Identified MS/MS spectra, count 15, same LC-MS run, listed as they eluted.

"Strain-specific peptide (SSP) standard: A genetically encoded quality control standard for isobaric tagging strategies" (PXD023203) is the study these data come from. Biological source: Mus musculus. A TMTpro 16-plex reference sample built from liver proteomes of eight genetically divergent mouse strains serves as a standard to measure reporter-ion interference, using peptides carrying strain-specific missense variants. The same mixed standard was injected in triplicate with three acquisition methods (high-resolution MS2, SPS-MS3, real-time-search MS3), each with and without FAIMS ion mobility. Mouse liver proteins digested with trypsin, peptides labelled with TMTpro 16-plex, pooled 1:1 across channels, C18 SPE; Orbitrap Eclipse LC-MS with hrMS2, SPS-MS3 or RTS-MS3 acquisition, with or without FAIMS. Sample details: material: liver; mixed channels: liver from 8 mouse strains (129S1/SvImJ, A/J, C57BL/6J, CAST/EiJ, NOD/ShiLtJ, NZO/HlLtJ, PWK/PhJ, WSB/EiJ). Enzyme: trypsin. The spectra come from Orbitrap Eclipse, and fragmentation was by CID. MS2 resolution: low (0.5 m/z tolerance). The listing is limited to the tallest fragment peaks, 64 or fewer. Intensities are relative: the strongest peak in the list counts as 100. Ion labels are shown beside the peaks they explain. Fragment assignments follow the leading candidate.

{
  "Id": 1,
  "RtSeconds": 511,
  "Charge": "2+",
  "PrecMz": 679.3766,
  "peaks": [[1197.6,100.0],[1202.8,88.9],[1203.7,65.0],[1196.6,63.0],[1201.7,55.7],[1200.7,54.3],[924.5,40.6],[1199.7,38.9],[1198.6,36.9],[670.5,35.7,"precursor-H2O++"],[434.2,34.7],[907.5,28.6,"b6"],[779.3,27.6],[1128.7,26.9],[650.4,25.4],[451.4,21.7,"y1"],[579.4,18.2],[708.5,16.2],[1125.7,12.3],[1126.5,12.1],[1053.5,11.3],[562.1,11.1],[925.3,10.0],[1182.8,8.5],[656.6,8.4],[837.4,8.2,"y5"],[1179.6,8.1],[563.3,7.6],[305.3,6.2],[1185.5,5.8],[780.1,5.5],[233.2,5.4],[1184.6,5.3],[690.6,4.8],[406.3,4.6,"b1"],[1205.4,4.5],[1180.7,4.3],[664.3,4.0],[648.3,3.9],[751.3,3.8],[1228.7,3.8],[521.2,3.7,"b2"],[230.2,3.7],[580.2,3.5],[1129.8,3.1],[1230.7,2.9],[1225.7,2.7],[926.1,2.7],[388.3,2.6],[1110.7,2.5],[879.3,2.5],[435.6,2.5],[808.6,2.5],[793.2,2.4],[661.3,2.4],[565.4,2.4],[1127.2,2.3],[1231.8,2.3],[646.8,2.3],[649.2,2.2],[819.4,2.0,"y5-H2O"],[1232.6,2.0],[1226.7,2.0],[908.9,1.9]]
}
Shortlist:
* [TMTpro]-TDGAEEK[TMTpro] (0.90)

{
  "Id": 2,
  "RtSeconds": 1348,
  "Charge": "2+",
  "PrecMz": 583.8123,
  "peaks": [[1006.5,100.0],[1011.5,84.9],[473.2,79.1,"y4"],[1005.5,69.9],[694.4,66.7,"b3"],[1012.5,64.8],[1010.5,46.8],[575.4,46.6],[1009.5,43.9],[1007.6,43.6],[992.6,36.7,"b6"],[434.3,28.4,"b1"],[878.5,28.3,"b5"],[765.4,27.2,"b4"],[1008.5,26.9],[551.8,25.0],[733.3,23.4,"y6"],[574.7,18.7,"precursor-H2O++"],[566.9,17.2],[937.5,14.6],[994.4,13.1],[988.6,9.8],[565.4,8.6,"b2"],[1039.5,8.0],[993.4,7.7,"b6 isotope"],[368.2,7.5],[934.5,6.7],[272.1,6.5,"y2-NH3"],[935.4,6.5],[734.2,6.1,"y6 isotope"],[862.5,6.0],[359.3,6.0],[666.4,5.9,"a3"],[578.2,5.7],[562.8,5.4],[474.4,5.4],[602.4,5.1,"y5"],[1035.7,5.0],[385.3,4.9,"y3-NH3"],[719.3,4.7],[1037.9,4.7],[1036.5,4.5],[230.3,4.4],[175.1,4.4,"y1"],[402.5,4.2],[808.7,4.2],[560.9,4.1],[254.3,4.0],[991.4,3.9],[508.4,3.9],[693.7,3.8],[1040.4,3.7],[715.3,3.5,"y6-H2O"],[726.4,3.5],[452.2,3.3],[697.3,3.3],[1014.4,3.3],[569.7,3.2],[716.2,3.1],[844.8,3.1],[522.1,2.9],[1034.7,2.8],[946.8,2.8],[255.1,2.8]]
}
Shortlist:
* [TMTpro]-EMEALNR (0.99)

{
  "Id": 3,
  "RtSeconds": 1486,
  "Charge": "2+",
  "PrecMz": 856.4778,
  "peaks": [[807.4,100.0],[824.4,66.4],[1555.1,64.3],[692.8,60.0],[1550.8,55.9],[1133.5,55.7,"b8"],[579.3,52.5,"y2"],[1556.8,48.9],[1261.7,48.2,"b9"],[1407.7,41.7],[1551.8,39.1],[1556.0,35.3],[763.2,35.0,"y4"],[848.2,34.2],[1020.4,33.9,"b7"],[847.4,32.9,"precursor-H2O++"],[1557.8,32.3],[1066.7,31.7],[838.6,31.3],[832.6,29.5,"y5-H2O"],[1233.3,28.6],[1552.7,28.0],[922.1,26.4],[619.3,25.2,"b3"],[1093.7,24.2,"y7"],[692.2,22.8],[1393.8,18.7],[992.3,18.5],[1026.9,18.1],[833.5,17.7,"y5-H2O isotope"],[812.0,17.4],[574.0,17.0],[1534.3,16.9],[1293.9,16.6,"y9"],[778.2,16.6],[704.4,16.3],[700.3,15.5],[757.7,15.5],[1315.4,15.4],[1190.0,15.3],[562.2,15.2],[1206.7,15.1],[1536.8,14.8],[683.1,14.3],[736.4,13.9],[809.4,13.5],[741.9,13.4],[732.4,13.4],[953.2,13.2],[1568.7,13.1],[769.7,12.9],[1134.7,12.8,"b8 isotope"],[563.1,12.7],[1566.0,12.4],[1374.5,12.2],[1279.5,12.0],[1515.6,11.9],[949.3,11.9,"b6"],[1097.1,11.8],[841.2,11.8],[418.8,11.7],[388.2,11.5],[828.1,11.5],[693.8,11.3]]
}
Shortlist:
* [TMTpro]-NAEENSAIQK[TMTpro] (0.99)

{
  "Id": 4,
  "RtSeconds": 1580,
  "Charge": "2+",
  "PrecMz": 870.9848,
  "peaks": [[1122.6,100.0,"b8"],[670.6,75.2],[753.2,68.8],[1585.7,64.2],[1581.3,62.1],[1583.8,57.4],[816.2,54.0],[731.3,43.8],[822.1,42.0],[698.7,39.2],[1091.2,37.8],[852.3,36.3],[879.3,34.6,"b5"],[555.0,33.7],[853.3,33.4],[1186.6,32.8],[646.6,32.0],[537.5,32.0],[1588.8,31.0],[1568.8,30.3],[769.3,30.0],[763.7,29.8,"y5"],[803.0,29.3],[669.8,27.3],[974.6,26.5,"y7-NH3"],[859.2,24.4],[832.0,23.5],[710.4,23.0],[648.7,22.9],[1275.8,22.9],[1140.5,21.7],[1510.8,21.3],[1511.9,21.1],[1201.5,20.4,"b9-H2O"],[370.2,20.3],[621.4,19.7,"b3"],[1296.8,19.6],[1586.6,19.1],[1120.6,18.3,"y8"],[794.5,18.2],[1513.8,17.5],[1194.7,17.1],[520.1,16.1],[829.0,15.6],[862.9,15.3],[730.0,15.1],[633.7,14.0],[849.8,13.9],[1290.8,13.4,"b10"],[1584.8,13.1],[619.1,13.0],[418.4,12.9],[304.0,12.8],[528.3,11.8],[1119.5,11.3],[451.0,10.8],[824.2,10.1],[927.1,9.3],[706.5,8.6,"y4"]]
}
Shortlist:
* [TMTpro]-NTTEEVGSPAK[TMTpro] (0.90)

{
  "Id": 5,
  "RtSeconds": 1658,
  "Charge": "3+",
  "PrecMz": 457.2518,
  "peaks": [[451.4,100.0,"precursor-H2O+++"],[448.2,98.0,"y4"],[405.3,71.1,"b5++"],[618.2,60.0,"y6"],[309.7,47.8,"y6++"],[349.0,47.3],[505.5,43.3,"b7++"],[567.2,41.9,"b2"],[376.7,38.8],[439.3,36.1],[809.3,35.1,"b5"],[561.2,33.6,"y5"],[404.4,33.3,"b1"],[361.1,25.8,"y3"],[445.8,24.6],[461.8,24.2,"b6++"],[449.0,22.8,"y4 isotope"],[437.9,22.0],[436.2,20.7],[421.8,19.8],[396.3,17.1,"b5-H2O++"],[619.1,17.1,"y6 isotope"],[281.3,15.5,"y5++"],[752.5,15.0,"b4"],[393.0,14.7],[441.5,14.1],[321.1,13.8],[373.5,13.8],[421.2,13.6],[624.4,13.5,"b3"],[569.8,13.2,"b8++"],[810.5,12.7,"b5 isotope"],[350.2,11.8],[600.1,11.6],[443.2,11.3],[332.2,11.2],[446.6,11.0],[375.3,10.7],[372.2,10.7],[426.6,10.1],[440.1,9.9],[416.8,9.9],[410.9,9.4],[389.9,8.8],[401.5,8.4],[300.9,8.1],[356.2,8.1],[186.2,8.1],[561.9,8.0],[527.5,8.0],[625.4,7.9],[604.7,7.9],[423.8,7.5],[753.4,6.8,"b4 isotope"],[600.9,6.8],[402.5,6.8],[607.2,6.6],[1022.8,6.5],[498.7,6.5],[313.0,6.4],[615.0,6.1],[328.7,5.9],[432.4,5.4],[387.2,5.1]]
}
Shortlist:
* [TMTpro]-VYGQGLSEGR (0.99)

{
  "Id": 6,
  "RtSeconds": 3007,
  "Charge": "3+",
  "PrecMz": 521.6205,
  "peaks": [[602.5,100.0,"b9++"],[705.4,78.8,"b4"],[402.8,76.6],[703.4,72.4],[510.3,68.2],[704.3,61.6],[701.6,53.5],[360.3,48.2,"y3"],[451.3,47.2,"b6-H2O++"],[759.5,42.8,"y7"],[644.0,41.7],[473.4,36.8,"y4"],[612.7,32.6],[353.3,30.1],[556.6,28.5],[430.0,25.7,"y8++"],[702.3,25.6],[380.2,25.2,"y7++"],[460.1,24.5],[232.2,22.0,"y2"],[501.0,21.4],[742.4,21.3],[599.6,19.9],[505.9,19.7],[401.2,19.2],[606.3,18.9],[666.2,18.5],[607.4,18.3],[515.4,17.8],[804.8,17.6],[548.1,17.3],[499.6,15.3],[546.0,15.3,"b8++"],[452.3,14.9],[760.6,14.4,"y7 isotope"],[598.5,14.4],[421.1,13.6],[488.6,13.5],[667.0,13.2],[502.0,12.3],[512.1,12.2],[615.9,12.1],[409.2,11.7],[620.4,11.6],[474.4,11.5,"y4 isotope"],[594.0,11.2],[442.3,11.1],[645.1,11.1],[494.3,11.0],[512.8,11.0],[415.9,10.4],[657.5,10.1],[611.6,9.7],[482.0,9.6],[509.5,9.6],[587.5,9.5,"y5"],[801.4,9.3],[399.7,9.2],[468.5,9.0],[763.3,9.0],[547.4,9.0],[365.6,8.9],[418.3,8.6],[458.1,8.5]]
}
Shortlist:
* [TMTpro]-VSDVVDGNIQGR (0.99)

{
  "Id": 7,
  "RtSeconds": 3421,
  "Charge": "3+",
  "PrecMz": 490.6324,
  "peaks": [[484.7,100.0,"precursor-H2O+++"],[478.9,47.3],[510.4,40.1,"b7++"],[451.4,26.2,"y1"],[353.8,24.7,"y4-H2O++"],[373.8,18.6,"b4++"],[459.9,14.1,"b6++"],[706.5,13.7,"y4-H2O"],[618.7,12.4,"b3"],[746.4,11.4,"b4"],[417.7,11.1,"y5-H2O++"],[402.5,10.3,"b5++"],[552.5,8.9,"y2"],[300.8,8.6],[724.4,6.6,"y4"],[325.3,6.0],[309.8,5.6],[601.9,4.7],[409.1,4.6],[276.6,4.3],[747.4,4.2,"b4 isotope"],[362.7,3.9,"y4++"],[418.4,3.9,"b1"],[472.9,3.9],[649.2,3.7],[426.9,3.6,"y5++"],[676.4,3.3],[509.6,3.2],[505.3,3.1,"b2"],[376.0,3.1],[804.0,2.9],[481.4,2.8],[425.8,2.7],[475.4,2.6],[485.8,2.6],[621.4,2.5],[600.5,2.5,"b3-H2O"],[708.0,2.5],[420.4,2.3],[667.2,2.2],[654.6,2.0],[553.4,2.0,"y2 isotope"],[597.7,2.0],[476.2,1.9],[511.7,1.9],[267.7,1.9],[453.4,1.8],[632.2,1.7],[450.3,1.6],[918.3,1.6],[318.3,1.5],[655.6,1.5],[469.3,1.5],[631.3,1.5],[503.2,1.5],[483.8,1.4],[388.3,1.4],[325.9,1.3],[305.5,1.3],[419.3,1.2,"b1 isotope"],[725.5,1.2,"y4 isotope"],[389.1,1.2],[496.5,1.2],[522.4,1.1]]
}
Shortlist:
* [TMTpro]-LSLQGDTK[TMTpro] (0.99)

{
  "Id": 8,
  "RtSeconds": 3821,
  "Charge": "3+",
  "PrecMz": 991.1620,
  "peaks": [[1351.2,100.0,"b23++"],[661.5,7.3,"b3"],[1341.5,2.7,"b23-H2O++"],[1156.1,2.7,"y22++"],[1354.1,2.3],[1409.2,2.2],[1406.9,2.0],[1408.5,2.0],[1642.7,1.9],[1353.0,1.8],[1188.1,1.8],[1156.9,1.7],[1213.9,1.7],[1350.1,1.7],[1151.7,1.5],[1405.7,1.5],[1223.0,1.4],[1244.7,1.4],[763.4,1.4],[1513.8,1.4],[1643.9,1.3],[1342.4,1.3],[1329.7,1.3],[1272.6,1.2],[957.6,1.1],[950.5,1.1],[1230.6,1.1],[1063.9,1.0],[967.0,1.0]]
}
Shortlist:
* [TMTpro]-QLDGGPADESGPRPVQYVESTPDPR (0.90)

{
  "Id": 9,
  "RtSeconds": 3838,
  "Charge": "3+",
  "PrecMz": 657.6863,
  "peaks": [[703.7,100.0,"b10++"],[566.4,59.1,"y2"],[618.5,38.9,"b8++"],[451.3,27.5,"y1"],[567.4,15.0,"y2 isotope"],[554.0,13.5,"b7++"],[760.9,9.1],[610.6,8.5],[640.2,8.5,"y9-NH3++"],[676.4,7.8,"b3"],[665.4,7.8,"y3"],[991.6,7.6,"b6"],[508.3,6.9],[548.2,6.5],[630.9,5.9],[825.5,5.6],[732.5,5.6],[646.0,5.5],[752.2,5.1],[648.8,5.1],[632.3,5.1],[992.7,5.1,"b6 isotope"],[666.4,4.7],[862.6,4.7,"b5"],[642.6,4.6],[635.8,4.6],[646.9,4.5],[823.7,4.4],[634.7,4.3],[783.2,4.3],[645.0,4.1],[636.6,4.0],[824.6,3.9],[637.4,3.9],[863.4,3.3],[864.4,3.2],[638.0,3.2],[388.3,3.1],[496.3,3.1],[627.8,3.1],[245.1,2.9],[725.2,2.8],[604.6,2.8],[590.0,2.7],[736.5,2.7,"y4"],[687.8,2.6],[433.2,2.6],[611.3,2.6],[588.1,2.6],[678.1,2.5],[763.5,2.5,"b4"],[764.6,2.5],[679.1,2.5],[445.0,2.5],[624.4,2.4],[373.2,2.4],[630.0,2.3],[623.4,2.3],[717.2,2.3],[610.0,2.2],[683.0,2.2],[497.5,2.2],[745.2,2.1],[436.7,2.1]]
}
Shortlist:
* [TMTpro]-EEISVEDEAVDK[TMTpro] (0.99)

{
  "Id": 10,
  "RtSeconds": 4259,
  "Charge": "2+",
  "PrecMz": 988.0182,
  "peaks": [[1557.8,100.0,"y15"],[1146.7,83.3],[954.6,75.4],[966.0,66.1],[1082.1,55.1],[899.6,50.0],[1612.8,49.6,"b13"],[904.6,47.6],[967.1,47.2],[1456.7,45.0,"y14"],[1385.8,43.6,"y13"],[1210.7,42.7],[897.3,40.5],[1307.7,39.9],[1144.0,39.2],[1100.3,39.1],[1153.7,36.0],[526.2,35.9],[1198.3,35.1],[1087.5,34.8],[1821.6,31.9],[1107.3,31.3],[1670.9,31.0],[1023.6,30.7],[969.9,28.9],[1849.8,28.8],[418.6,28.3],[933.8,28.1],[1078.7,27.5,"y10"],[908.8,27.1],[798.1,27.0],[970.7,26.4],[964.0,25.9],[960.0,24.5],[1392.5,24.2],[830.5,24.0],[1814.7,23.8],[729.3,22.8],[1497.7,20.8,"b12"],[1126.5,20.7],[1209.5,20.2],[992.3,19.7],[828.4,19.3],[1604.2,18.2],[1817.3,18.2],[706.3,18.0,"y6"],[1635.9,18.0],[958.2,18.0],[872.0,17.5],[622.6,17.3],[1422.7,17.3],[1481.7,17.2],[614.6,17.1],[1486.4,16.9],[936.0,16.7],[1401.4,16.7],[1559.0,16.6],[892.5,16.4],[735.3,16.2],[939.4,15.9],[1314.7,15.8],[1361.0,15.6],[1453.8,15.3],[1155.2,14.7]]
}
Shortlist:
* [TMTpro]-ITASGYTTGIEVDSTR (0.90)

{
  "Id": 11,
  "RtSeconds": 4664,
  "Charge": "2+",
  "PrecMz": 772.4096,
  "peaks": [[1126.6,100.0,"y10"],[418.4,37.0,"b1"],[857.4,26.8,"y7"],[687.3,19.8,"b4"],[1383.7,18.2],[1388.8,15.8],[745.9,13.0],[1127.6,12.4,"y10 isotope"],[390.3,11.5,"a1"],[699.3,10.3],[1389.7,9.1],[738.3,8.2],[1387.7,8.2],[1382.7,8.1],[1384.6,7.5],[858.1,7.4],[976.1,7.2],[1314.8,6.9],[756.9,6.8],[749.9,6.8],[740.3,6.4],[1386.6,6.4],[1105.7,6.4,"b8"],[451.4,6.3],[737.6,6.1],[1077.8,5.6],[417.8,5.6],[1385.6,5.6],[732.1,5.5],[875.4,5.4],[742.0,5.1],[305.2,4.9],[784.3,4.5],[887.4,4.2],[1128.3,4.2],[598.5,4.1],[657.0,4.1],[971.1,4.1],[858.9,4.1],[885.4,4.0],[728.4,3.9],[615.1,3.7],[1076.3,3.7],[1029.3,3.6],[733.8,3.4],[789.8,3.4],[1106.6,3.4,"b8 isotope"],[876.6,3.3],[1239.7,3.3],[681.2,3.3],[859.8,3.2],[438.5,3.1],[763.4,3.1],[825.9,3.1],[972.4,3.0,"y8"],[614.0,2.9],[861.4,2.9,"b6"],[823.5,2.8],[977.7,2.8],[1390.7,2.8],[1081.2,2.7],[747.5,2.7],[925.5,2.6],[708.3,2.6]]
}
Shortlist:
* [TMTpro]-LPGDSSLMTYR (0.98)

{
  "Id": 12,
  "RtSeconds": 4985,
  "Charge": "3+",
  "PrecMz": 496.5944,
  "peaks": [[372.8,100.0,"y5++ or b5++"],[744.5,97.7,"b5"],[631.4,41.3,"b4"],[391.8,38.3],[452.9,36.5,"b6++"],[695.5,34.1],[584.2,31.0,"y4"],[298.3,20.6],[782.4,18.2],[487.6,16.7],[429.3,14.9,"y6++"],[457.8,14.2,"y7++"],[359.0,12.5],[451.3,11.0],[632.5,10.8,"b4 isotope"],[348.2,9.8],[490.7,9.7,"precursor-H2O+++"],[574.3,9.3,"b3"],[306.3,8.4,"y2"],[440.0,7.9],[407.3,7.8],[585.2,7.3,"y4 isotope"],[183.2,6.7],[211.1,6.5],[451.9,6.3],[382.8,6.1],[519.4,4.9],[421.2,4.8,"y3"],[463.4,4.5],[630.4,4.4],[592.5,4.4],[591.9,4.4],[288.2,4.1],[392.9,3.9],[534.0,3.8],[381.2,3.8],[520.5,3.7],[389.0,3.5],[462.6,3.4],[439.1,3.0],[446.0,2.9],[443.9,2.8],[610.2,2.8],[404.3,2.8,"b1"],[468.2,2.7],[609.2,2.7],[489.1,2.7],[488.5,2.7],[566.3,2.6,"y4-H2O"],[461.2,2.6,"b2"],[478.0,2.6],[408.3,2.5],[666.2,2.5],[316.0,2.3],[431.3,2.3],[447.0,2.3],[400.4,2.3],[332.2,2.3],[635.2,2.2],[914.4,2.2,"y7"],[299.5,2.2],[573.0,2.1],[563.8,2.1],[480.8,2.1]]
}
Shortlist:
* [TMTpro]-VGLGIC[Carbamidomethyl]YDMR (0.99)

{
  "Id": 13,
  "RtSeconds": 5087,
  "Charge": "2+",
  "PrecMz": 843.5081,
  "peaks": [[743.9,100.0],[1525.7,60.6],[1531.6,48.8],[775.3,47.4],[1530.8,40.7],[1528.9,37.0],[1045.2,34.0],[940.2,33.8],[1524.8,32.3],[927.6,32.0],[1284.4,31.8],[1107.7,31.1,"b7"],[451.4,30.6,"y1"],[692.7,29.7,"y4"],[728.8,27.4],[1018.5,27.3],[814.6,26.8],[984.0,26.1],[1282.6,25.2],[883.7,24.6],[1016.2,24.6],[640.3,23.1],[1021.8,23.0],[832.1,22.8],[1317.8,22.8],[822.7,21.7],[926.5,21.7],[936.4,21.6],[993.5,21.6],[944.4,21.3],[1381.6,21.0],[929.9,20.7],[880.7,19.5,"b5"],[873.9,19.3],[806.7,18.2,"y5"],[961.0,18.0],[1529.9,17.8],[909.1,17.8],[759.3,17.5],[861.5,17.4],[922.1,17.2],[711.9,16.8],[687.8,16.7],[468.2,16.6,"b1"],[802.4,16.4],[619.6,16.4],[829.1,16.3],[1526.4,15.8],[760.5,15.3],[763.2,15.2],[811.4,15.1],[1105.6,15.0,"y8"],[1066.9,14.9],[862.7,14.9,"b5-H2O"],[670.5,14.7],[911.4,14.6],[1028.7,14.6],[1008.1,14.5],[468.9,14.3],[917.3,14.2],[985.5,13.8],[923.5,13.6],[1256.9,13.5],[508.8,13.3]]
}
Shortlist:
* [TMTpro]-YLGIENLAGK[TMTpro] (0.90)

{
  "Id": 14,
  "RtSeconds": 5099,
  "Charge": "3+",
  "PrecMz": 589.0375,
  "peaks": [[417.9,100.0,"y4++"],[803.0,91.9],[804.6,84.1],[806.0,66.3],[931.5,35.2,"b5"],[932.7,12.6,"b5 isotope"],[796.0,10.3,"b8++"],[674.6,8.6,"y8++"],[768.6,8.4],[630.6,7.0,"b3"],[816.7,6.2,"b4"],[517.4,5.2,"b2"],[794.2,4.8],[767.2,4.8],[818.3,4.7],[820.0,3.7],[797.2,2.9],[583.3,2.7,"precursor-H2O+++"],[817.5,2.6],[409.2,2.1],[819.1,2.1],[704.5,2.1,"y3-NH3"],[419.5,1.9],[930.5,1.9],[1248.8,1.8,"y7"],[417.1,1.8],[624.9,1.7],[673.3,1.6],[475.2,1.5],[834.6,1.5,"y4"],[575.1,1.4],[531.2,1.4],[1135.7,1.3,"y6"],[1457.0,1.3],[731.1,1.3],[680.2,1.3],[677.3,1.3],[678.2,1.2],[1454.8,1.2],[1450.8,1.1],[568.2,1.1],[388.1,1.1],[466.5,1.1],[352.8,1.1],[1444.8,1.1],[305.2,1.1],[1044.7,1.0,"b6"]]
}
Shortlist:
* [TMTpro]-LVLWDINK[TMTpro]R (0.99)

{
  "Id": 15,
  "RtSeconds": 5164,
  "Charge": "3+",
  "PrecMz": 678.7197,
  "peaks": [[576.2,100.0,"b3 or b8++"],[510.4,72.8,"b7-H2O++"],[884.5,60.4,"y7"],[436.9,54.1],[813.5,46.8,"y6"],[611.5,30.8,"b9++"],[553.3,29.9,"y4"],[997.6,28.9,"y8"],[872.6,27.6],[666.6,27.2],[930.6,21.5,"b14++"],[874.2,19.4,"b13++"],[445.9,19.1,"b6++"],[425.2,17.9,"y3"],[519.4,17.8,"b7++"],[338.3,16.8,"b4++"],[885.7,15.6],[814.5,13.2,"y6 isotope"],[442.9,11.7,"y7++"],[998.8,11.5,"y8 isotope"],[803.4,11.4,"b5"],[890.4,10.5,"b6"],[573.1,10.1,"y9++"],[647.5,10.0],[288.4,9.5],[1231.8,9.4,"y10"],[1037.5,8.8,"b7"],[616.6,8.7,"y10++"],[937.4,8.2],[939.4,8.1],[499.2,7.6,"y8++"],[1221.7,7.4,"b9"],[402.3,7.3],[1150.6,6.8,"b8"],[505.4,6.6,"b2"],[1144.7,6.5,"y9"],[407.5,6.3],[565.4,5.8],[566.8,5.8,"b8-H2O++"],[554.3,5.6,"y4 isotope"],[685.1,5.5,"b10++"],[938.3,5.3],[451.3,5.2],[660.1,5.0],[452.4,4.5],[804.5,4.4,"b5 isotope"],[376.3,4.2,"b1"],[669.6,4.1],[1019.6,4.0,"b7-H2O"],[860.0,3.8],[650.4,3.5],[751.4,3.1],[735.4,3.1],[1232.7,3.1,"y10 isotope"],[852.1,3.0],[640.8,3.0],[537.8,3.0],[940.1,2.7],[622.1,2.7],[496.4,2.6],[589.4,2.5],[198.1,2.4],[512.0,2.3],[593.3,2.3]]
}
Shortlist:
* [TMTpro]-AEAVQSFLAFIQHLR (0.99)